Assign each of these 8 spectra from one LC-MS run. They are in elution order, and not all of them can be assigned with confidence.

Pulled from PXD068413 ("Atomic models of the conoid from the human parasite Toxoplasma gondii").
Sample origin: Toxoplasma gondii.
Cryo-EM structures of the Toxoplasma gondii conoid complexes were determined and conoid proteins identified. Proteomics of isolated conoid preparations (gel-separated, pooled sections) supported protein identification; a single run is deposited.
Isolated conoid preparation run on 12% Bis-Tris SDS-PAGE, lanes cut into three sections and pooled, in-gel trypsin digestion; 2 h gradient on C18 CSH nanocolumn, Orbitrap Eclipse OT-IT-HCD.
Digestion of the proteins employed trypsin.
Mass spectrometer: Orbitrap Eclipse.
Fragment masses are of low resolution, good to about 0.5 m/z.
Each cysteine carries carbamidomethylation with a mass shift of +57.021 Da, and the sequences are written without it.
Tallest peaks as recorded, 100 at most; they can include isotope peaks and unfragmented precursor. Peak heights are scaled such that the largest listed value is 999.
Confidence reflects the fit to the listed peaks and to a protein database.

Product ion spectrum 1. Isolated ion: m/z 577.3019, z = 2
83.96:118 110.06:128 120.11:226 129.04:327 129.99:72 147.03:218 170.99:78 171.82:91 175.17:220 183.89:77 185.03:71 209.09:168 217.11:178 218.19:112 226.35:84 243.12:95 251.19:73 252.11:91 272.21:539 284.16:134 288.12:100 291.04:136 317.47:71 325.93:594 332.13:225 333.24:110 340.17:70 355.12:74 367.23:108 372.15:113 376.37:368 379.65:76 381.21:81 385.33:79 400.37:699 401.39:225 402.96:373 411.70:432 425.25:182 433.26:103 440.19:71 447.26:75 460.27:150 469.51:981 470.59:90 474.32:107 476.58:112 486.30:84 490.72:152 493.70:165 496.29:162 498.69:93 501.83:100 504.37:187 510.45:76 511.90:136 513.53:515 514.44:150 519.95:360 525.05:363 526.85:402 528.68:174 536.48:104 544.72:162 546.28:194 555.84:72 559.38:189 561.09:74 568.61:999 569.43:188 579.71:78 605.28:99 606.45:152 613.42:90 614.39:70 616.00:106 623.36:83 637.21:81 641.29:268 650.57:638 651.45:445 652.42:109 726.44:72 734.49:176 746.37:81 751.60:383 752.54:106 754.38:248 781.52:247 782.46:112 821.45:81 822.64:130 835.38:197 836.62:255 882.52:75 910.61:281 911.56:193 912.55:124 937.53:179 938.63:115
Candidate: no reliable match

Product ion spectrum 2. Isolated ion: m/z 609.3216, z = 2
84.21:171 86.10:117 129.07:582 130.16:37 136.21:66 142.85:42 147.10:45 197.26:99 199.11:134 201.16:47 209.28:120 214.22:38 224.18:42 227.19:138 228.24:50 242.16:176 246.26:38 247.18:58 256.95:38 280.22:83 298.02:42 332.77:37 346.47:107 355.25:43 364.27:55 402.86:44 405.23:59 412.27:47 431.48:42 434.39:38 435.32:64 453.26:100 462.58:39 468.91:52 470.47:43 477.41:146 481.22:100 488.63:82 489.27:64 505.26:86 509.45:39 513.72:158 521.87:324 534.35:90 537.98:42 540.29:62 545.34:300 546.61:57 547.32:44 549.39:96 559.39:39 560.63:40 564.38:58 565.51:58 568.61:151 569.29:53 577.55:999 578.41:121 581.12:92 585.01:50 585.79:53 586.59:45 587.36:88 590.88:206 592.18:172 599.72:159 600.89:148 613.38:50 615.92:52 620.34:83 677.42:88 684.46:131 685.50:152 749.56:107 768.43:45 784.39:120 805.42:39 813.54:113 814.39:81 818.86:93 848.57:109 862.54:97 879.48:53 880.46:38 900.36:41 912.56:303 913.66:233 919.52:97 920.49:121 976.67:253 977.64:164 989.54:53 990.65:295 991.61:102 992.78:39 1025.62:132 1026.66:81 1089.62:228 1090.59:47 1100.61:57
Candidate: KLYEAYM[Oxidation]RK - probable
Chemical formula: C55H88N14O15S
Explained intensity: 24%
Bond coverage: 7 of 8
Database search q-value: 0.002
Order not shown by the fragments: M7-R8
Fragment assignments: 86.10 = imm(L/I), 129.07 = y_1-H2O, 136.21 = imm(Y), 147.10 = y_1, 214.22 = a_2, 224.18 = b_2-H2O, 242.16 = b_2, 405.23 = b_3, 534.35 = b_4, 545.34 = y_8^2, 587.36 = b_5-H2O, 613.38 = y_4, 684.46 = y_5, 768.43 = b_6, 813.54 = y_6, 976.67 = y_7, 977.64 = y_7 13C, 1089.62 = y_8, 1090.59 = y_8 13C

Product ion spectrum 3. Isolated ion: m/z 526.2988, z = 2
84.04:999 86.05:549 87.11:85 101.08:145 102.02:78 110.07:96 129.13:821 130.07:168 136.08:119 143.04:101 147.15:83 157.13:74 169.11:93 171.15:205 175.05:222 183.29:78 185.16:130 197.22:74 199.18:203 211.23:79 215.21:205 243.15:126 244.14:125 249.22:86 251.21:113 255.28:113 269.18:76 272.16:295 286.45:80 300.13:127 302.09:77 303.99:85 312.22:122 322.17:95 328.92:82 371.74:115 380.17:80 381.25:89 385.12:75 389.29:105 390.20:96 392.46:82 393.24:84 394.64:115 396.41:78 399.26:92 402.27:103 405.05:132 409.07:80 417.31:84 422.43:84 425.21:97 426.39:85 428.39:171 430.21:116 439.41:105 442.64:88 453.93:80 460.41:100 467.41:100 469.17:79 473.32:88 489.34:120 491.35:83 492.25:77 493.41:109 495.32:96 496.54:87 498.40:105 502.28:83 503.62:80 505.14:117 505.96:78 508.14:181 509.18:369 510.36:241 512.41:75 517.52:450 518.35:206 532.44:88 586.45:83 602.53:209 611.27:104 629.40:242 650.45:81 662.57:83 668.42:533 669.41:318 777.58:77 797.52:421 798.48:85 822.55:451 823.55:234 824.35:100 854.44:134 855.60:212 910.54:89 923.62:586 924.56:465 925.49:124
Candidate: KTGYLSLNR - probable
Chemical formula: C46H78N14O14
Explained intensity: 22%
Bond coverage: 6 of 8
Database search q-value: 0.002
Order not shown by the fragments: G3-Y4, L7-N8
Fragment assignments: 86.05 = imm(L/I), 101.08 = a_1, 136.08 = imm(Y), 157.13 = y_1-H2O, 175.05 = y_1, 269.18 = b_3-H2O, 302.09 = y_5^2, 402.27 = y_3, 489.34 = y_4, 517.52 = precursor-H2O^2, 602.53 = y_5, 650.45 = b_6, 822.55 = y_7, 823.55 = y_7 13C, 923.62 = y_8

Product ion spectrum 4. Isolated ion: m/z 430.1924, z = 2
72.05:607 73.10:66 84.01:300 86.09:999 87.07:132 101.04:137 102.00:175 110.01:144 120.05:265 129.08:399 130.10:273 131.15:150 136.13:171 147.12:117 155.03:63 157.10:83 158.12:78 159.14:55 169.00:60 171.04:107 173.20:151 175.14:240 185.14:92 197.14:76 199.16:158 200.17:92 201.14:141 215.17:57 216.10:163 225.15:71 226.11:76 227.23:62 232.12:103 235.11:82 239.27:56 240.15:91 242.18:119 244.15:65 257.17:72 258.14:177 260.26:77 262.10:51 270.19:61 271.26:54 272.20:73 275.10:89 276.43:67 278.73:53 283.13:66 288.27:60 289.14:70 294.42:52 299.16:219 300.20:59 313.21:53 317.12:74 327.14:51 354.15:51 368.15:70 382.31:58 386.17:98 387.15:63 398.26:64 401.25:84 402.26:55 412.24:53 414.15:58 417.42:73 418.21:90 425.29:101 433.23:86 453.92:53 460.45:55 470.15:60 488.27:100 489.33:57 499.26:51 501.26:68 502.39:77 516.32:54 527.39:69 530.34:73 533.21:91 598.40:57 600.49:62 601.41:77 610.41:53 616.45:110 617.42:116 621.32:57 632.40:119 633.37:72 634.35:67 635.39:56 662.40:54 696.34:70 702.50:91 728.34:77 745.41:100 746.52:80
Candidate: not identified

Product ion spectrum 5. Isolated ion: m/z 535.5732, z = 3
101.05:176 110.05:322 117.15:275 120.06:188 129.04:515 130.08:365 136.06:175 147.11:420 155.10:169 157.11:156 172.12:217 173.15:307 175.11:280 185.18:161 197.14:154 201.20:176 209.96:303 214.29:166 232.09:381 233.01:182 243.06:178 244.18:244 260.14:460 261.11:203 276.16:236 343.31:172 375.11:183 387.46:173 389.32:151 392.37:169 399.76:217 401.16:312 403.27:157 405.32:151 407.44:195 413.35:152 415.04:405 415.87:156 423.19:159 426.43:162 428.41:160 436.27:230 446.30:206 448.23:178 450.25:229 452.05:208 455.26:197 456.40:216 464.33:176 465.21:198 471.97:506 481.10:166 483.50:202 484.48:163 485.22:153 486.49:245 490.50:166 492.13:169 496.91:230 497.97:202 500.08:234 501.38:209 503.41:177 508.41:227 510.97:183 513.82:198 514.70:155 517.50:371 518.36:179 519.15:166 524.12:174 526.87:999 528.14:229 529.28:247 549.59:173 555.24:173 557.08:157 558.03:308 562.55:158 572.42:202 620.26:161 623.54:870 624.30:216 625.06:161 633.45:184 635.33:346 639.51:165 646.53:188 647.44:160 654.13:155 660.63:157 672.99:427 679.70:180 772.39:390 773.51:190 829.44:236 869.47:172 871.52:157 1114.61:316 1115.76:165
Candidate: no reliable match

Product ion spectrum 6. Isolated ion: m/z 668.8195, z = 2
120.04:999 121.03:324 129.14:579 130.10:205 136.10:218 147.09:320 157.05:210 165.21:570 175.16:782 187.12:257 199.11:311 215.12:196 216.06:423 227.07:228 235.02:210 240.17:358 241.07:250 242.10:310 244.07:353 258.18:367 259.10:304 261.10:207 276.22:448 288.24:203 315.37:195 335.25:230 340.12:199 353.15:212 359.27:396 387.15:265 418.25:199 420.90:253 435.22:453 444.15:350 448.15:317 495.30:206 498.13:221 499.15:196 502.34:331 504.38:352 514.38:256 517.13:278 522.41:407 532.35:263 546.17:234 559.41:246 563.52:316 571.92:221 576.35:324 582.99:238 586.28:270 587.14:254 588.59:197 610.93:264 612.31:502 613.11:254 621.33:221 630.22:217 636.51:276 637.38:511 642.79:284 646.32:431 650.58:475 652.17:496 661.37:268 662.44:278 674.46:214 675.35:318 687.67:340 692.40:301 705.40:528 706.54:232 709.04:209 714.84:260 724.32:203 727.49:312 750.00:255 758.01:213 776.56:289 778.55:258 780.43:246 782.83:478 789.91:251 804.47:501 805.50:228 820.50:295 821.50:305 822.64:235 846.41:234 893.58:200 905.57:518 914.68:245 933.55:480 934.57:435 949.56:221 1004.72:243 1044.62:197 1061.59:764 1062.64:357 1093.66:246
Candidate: not identified

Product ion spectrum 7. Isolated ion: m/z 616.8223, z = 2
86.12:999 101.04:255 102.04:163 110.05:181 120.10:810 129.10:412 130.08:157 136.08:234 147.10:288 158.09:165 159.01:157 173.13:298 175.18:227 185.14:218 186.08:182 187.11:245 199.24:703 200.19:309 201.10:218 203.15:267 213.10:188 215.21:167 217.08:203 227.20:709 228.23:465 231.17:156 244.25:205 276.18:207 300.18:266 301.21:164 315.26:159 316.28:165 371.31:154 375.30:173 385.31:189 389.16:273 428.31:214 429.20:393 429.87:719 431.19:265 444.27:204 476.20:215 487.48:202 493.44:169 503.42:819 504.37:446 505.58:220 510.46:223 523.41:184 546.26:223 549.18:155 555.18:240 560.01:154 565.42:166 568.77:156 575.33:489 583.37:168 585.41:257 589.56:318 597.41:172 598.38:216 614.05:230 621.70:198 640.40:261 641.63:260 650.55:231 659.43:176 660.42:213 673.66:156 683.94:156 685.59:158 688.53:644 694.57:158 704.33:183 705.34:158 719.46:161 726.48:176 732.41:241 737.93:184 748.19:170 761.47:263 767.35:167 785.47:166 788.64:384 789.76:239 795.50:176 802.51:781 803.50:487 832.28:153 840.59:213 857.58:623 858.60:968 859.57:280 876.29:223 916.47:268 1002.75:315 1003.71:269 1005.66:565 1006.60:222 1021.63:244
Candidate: ETSLNLADLEK - confident
Chemical formula: C52H89N13O21
Explained intensity: 23%
Bond coverage: 7 of 10
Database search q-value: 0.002
Order not shown by the fragments: E1-T2, S3-L4, A7-D8
Fragment assignments: 86.12 = imm(L/I), 129.10 = y_1-H2O, 147.10 = y_1, 203.15 = a_2, 213.10 = b_2-H2O, 231.17 = b_2, 276.18 = y_2, 300.18 = b_3-H2O, 371.31 = y_3-H2O, 389.16 = y_3, 431.19 = b_4, 575.33 = y_5, 640.40 = b_6-H2O, 688.53 = y_6, 802.51 = y_7, 803.50 = y_7 13C, 1002.75 = y_9

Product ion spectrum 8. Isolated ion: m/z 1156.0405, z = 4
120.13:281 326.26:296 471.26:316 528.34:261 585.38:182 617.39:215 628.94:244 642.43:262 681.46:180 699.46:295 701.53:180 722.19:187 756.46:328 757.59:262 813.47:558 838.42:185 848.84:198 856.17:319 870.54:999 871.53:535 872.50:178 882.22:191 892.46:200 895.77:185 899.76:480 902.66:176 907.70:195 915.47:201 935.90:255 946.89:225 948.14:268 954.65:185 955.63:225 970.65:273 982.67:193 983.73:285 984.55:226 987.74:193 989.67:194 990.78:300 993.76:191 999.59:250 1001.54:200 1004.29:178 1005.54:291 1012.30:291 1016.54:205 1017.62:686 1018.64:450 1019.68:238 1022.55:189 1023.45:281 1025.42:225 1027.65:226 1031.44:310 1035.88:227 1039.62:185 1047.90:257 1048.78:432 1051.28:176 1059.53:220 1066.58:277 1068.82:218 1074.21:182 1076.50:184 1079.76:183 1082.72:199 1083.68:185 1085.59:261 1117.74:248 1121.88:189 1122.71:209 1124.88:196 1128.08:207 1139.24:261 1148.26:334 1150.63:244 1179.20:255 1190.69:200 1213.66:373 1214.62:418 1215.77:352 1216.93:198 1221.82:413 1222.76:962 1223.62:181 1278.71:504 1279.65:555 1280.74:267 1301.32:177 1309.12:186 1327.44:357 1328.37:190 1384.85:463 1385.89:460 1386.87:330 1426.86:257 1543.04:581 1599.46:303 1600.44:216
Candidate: unassigned